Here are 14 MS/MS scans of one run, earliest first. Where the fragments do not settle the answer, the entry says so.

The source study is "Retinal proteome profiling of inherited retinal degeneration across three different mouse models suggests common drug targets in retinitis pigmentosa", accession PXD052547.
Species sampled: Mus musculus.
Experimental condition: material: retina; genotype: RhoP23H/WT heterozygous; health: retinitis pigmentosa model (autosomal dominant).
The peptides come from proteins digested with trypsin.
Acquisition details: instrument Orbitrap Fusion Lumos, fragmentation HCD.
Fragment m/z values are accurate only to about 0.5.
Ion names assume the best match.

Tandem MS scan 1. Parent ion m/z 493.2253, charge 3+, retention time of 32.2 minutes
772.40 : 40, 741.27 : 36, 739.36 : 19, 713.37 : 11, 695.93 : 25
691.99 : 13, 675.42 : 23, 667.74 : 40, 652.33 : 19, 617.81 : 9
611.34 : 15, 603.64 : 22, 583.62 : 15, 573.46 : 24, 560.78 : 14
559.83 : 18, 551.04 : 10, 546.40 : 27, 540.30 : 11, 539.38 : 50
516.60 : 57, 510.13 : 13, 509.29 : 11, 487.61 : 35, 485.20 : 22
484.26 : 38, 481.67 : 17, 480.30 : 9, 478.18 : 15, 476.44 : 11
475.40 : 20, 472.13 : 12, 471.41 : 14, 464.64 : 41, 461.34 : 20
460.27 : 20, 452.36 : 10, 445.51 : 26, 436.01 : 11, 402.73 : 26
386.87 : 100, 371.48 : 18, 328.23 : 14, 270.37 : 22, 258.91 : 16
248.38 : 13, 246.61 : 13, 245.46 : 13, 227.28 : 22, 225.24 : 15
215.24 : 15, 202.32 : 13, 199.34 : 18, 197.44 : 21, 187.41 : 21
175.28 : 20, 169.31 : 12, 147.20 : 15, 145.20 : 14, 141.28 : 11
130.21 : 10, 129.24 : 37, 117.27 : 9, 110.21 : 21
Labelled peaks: no ion series assigned
Suggested sequence: unknown

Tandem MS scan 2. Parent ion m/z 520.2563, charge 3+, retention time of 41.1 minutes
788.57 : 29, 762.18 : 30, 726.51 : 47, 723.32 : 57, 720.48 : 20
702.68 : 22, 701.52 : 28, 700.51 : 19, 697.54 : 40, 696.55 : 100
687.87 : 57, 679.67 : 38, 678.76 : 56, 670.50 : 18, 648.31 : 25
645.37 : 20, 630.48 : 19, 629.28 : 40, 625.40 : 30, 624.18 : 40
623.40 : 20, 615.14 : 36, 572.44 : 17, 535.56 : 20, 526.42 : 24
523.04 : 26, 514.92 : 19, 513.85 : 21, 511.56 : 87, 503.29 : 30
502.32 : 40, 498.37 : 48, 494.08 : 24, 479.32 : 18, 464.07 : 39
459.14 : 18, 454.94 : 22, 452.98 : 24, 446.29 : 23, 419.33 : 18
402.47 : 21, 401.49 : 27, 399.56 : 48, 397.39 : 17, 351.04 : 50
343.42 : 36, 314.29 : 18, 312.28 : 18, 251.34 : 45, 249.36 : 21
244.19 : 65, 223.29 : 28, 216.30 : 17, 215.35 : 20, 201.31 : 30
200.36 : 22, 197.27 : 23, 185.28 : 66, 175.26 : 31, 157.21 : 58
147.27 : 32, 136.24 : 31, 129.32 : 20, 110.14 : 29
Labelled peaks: 175.26 y1, 312.28 y2, 200.36 y3^2, 498.37 y4, 645.37 y5, 401.49 y7^2, 523.04 y9^2, 624.18 y11^2, 687.87 y12^2, 723.32 y13^2, 185.28 b2, 572.44 b6, 157.21 a2 or y1-H2O, 399.56 y3 or b8-H2O^2, 110.14 H immonium
Suggested sequence: LAQSN[Deamidated]GWGVM[Oxidation]VSHR (likely); else LAQ[Deamidated]SNGWGVM[Oxidation]VSHR (long shot)
Too few site-determining ions to place the modification firmly.

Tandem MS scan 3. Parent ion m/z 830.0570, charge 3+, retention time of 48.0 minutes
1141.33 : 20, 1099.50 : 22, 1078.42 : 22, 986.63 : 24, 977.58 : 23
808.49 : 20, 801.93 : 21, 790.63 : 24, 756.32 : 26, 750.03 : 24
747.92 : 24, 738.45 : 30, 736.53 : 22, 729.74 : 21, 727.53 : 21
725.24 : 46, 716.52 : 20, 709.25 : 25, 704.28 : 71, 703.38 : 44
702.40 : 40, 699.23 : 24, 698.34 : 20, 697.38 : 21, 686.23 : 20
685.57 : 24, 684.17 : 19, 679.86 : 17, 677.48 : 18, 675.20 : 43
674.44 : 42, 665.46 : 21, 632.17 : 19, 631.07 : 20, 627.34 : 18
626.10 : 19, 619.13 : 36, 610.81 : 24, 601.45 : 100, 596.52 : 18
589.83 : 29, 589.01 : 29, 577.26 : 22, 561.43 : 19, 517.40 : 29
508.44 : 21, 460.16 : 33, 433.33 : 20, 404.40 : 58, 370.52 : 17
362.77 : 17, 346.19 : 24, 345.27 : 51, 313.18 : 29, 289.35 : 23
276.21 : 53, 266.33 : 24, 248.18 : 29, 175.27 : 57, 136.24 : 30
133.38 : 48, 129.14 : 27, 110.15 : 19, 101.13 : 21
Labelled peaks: 175.27 y1, 345.27 y3, 460.16 y4, 977.58 y8, 703.38 y11^2, 738.45 y18^3, 276.21 b2, 404.40 b3, 517.40 b4, 674.44 b11^2, 756.32 b12^2, 601.45 b10-H2O^2, 665.46 b11-H2O^2, 248.18 a2, 702.40 y6 or b6, 110.15 H immonium, 136.24 Y immonium
Suggested sequence: DC[Carbamidomethyl]QLNAHKDHQYQFLEDAVR selected as M+1 (toss-up); else DC[Carbamidomethyl]QLN[Deamidated]AHKDHQYQFLEDAVR (long shot)
Protein match: Transcription intermediary factor 1-beta (Trim28, Q62318)

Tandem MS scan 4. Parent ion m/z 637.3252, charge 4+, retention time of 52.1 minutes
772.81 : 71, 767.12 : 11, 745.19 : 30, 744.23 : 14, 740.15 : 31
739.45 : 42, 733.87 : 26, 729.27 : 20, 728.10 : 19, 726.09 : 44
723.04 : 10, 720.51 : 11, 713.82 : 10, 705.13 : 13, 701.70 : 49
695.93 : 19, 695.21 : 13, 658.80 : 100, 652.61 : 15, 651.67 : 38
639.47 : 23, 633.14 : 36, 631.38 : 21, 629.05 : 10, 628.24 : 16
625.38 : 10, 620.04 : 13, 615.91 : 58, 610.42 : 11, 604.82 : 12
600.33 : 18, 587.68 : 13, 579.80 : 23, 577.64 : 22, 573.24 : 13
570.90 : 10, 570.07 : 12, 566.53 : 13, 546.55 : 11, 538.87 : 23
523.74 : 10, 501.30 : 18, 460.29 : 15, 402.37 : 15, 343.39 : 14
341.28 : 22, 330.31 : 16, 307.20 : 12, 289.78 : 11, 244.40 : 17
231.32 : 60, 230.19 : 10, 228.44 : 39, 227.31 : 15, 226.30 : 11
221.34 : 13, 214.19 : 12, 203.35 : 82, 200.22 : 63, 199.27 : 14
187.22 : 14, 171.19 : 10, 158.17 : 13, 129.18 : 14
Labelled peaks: 402.37 y4, 501.30 y5, 615.91 y17^3, 701.70 y20^3, 739.45 y21^3, 231.32 b2, 330.31 b3, 772.81 b15^2, 573.24 b5 or b12^2
Suggested sequence: MVVNEGADGGQSVYHIHLHVLGGR selected as M+1 (long shot); else MVVNEGADGGQ[Deamidated]SVYHIHLHVLGGR (long shot); else MVVN[Deamidated]EGADGGQSVYHIHLHVLGGR (long shot)

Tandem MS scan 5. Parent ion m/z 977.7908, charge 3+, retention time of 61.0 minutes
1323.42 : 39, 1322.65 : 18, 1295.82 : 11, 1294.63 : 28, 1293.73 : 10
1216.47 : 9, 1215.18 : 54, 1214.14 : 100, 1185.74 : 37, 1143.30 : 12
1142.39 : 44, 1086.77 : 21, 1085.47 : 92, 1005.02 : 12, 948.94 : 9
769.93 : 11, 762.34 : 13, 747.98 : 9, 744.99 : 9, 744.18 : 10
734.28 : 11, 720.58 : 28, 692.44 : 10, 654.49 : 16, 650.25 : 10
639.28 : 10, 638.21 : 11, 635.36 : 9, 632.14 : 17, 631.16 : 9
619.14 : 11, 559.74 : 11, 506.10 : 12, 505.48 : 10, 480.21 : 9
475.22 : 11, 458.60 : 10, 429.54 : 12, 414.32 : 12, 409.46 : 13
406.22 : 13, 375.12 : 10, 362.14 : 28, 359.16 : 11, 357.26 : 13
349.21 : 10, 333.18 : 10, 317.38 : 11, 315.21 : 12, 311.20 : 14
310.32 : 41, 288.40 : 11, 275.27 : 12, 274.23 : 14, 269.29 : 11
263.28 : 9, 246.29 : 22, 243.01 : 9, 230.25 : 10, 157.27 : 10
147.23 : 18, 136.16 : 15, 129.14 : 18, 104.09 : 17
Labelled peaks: 147.23 y1, 310.32 y2, 409.46 y3, 480.21 y4, 720.58 y13^2, 769.93 y14^2, 948.94 y17^2, 1085.47 y19^2, 1142.39 y20^2, 1185.74 y21^2, 1214.14 y22^2, 1322.65 y24^2, 157.27 b2, 288.40 b3, 505.48 b5, 762.34 b8, 129.14 a2 or y1-H2O, 104.09 M immonium, 136.16 Y immonium
Suggested sequence: VGMGC[Carbamidomethyl]GSIC[Carbamidomethyl]ITQEVMAC[Carbamidomethyl]GRPQ[Deamidated]GTAVYK (likely); else VGMGC[Carbamidomethyl]GSIC[Carbamidomethyl]ITQ[Deamidated]EVMAC[Carbamidomethyl]GRPQGTAVYK (long shot)
Too few site-determining ions to place the modification firmly.
Protein match: Inosine-5'-monophosphate dehydrogenase 1 (Impdh1, P50096)

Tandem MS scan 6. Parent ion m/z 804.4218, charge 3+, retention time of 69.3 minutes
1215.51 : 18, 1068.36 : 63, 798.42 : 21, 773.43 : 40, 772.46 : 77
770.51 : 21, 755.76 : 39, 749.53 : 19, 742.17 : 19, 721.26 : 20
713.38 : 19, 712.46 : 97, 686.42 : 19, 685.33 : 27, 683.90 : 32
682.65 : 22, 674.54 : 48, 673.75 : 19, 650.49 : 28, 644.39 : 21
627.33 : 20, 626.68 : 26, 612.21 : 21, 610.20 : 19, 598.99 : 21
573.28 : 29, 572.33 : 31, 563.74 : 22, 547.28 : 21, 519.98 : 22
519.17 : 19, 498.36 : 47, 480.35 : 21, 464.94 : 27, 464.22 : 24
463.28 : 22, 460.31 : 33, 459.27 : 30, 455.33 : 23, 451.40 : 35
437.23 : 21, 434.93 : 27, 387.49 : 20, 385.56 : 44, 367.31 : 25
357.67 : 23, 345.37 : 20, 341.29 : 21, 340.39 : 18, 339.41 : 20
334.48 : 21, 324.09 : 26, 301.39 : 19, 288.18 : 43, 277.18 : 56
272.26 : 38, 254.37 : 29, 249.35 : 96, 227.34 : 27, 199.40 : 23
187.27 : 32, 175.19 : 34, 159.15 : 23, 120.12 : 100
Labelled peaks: 175.19 y1, 288.18 y2, 460.31 y4, 686.42 y6, 773.43 y7, 387.49 y7^2, 451.40 y8^2, 519.98 y9^2, 627.33 y11^2, 683.90 y12^2, 674.54 y18^3, 1068.36 y19^2, 712.46 y19^3, 277.18 b2, 547.28 b14^3, 755.76 b13^2 or y20^3, 798.42 parent-H2O^3, 120.12 F immonium
Suggested sequence: FENAFLSHVISQHQSLLGN[Deamidated]IR (toss-up); else FEN[Deamidated]AFLSHVISQHQSLLGNIR (toss-up); else FENAFLSHVISQHQ[Deamidated]SLLGNIR (long shot)
Too few site-determining ions to place the modification firmly.
Protein match: ATP synthase F(1) complex subunit alpha, mitochondrial (Atp5f1a, Q03265)

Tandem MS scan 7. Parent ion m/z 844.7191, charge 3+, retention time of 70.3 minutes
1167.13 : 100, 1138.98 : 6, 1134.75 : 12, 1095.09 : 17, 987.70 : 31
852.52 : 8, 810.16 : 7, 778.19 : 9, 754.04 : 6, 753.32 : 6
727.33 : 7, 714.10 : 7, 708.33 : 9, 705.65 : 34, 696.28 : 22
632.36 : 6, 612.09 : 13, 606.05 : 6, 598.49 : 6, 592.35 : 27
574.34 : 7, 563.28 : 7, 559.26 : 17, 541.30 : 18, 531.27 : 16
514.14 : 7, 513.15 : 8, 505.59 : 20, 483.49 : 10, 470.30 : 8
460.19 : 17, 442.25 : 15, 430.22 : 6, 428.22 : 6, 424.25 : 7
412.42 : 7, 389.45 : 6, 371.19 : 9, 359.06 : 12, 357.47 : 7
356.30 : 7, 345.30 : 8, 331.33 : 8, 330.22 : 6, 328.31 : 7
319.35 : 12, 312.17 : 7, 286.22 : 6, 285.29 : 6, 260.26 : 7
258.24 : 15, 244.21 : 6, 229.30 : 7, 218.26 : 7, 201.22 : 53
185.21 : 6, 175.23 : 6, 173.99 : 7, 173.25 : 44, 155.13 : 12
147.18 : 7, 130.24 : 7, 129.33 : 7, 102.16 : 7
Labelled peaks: 147.18 y1, 218.26 y2, 319.35 y3, 592.35 y6, 705.65 y7, 852.52 y8, 483.49 y9^2, 810.16 y15^2, 987.70 y19^2, 201.22 b2, 258.24 b3, 345.30 b4, 460.19 b5, 559.26 b6, 442.25 b5-H2O, 541.30 b6-H2O, 727.33 b8-NH3, 173.25 a2, 531.27 a6
Suggested sequence: AEGSDVANAVLDGADC[Carbamidomethyl]IM[Oxidation]LSGETAK plus a sodium ion in place of a proton (+21.982 Da), site not determined (very likely)
Protein match: Pyruvate kinase PKM (Pkm, P52480)

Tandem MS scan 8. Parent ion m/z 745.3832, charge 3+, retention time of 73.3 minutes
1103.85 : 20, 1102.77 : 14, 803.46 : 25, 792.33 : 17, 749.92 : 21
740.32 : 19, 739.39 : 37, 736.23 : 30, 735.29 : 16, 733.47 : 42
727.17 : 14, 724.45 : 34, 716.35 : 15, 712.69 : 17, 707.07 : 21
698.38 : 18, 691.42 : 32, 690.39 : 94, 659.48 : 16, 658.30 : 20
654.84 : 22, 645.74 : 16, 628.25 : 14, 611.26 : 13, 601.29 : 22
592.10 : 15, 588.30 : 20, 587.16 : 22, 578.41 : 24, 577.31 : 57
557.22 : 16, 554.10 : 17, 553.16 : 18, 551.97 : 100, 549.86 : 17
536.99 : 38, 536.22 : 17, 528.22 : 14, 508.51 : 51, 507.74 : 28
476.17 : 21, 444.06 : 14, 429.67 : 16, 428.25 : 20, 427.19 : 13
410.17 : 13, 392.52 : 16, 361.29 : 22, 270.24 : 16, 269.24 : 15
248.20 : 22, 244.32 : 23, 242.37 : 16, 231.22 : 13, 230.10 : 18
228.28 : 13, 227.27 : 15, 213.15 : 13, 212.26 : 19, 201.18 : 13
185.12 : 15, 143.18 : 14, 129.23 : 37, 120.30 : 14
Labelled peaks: 248.20 y2, 361.29 y3, 476.17 y4, 577.31 y5, 690.39 y6, 803.46 y7, 507.74 y9^2, 536.22 y10^2, 587.16 y11^2, 749.92 y15^2, 428.25 b3, 735.29 b5, 792.33 b6, 230.10 y2-H2O, 601.29 b11-H2O^2, 739.39 parent-H2O^3, 578.41 y5 iso1, 691.42 y6 iso1
Suggested sequence: KIWC[Carbamidomethyl]FGPDGTGPNILTDITK selected as M+1 (likely); else KIWC[Carbamidomethyl]FGPDGTGPN[Deamidated]ILTDITK (long shot)
The extra dalton could be deamidation or an isotope peak.
Protein match: Elongation factor 2 (Eef2, P58252)

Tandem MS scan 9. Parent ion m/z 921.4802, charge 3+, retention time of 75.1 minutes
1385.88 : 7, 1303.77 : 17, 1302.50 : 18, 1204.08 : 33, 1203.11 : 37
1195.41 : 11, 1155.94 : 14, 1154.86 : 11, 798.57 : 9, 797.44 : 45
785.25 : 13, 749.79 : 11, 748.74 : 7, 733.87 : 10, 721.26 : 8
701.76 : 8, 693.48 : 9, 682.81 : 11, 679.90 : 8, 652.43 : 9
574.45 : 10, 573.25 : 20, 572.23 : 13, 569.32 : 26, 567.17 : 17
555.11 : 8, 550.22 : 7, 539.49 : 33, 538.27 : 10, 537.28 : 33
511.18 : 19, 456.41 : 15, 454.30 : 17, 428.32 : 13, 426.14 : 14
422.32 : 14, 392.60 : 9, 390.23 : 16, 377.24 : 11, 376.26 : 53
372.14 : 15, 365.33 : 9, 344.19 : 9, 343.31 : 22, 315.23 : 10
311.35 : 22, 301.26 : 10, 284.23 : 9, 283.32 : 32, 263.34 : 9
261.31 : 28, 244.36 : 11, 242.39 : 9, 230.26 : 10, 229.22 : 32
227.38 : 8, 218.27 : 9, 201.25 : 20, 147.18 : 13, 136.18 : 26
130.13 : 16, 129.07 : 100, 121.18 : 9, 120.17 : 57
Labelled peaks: 147.18 y1, 218.27 y2, 365.33 y3, 422.32 y4, 569.32 y5, 785.25 y7, 1154.86 y20^2, 1203.11 y21^2, 229.22 b2, 454.30 b4, 129.07 y1-H2O, 201.25 a2 or y2-NH3, 120.17 F immonium, 136.18 Y immonium
Suggested sequence: DLKPENLLIDHQGYIQVTDFGFAK selected as M+1 (likely)

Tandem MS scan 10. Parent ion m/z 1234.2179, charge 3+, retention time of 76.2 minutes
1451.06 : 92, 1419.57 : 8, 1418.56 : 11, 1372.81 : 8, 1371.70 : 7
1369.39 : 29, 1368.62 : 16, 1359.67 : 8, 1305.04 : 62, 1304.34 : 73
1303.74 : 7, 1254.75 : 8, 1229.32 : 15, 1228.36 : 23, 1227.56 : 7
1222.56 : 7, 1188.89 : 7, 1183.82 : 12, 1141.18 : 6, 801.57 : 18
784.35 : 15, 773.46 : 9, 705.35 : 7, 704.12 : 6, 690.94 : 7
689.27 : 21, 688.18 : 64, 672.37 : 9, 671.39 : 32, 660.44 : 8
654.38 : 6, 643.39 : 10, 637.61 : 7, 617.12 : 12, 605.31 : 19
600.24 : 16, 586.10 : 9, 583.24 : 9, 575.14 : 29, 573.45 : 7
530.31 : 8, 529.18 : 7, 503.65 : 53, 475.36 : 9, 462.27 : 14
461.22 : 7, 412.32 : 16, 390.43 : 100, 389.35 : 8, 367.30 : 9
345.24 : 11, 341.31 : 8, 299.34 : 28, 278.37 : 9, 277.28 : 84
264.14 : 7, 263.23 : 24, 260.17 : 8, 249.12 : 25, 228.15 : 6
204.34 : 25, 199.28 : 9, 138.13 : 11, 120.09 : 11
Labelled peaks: 389.35 y3, 605.31 y5, 1418.56 y12, 1304.34 y21^2, 1368.62 y22^2, 277.28 b2, 390.43 b3, 503.65 b4, 688.18 b6, 801.57 b7, 1359.67 y22-H2O^2, 671.39 b6-NH3, 249.12 a2, 660.44 a6, 773.46 a7, 1228.36 parent-H2O^3, 120.09 F immonium, 672.37 b6-NH3 iso1, 689.27 b6 iso1, 1419.57 y12 iso1
Suggested sequence: FEIINAIYEPTEEEC[Carbamidomethyl]EWKPDEEDEVSEELK selected as M+1 (toss-up); else FEIIN[Deamidated]AIYEPTEEEC[Carbamidomethyl]EWKPDEEDEVSEELK (long shot)
The extra dalton could be deamidation or an isotope peak.

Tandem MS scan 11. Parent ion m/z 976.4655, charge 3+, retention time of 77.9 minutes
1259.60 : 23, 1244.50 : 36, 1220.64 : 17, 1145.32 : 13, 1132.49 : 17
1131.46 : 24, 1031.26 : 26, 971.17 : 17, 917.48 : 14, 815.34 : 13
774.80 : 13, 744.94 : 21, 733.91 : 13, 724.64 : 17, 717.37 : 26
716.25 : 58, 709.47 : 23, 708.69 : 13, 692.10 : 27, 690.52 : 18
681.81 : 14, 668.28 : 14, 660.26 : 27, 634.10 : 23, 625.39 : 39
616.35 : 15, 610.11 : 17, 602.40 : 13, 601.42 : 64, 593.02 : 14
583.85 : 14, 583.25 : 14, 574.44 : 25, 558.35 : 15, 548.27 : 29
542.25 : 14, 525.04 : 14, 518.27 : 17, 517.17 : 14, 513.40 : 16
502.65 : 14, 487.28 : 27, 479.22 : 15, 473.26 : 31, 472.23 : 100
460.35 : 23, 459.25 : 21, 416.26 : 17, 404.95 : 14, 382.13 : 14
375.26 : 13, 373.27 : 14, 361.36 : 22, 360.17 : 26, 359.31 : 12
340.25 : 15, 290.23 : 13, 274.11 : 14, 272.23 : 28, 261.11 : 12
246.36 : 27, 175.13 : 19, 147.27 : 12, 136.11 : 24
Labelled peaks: 175.13 y1, 472.23 y4, 601.42 y5, 716.25 y6, 1259.60 y11, 774.80 y13^2, 917.48 y16^2, 1131.46 y20^2, 261.11 b2, 634.10 b11^2, 690.52 b12^2, 375.26 y3 or b3, 583.25 y5-H2O or b10^2, 136.11 Y immonium, 473.26 y4 iso1, 602.40 y5 iso1, 717.37 y6 iso1
Suggested sequence: YPNKYESVIATLC[Carbamidomethyl]EN[Deamidated]LDSLDEPEAR (toss-up); else YPNKYESVIATLC[Carbamidomethyl]ENLDSLDEPEAR selected as M+1 (long shot); else YPN[Deamidated]KYESVIATLC[Carbamidomethyl]ENLDSLDEPEAR (long shot)

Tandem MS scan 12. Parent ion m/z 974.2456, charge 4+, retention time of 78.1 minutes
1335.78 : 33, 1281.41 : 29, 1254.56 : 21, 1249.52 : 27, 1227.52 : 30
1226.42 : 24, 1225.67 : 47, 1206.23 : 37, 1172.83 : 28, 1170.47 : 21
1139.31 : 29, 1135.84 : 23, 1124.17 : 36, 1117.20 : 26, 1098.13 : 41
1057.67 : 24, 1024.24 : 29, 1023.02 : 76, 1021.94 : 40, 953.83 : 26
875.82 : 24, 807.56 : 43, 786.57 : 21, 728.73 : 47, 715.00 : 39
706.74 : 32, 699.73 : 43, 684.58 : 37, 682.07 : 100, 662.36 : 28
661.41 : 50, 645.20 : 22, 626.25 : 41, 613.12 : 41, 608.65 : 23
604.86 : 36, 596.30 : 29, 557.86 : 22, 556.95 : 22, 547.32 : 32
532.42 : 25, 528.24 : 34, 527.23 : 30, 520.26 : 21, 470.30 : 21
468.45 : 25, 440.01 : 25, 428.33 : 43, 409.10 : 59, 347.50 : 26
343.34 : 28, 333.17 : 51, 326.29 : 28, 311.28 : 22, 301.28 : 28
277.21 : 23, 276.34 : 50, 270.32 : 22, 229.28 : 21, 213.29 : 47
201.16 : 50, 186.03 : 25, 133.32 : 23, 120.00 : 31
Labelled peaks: 333.17 y3, 547.32 y5, 661.41 y6, 520.26 y9^2, 1021.94 y18^2, 682.07 y18^3, 1057.67 y19^2, 428.33 b4, 527.23 b5, 556.95 b11^2, 1225.67 b12, 662.36 y6 iso1
Suggested sequence: VAEQVGIDKGDIPDLTQAPSSLM[Oxidation]ETLEQHLNTLEGK selected as M+1 (very likely)
Protein match: Clathrin coat assembly protein AP180 (Snap91, Q61548)

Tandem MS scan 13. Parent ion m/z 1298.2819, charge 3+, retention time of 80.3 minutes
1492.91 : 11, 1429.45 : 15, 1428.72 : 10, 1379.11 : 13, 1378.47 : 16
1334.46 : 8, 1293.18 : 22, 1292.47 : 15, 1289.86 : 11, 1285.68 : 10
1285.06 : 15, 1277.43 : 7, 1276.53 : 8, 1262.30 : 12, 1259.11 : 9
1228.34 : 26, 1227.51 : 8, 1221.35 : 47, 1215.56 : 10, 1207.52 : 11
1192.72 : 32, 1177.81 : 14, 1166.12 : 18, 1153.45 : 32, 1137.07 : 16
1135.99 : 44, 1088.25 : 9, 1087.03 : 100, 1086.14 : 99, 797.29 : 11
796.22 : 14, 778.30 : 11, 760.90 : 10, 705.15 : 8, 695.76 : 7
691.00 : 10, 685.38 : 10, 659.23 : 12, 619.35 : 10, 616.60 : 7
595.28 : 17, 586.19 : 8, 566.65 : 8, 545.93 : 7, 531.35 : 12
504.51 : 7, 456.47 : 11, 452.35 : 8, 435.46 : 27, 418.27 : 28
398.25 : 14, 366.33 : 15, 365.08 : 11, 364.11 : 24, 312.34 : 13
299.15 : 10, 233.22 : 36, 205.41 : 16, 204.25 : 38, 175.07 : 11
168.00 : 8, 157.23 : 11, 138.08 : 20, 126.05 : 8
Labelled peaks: 175.07 y1, 418.27 y4, 531.35 y5, 1086.14 y19^2, 1135.99 y20^2, 1192.72 y21^2, 1228.34 y22^2, 1285.06 y23^2, 1378.47 y25^2, 1492.91 y27^2, 1221.35 y34^3, 233.22 b2, 364.11 b3, 595.28 b5, 796.22 b8, 157.23 y1-H2O, 778.30 b8-H2O, 1207.52 b12-H2O, 1428.72 y26^2 or b27-H2O^2, 1292.47 parent-H2O^3
Suggested sequence: TMMAC[Carbamidomethyl]GGSIQTSVNALVPDVLGHC[Carbamidomethyl]QVFEETQ[Deamidated]IGGER (toss-up); else TMMAC[Carbamidomethyl]GGSIQTSVNALVPDVLGHC[Carbamidomethyl]Q[Deamidated]VFEETQIGGER (long shot); else TMMAC[Carbamidomethyl]GGSIQTSVN[Deamidated]ALVPDVLGHC[Carbamidomethyl]QVFEETQIGGER (long shot)
Too few site-determining ions to place the modification firmly.

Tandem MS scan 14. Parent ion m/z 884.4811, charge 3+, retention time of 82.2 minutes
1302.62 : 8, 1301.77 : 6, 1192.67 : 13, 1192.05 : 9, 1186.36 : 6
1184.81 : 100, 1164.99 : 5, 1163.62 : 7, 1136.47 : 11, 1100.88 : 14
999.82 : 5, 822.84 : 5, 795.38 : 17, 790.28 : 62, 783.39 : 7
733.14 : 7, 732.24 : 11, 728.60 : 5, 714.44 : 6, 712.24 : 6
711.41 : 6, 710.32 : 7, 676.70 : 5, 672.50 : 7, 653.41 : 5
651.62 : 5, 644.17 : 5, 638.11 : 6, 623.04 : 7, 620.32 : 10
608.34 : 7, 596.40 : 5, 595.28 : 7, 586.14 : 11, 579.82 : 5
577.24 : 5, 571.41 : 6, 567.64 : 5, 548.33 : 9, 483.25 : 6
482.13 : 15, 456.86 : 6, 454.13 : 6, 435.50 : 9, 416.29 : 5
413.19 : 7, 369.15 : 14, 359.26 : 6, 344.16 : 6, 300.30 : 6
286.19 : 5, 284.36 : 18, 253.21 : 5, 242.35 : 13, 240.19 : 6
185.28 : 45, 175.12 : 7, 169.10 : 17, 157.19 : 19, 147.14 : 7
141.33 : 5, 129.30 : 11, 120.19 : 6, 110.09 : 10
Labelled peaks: 175.12 y1, 416.29 y3, 672.50 y5, 1301.77 y10, 185.28 b2, 284.36 b3, 286.19 y2-NH3, 157.19 a2 or y1-H2O, 110.09 H immonium
Suggested sequence: ALVPAAELLDSGVISHELYQQLQR selected as M+1 (long shot); else ALVPAAELLDSGVISHELYQQ[Deamidated]LQR (long shot); else ALVPAAELLDSGVISHELYQ[Deamidated]QLQR (long shot)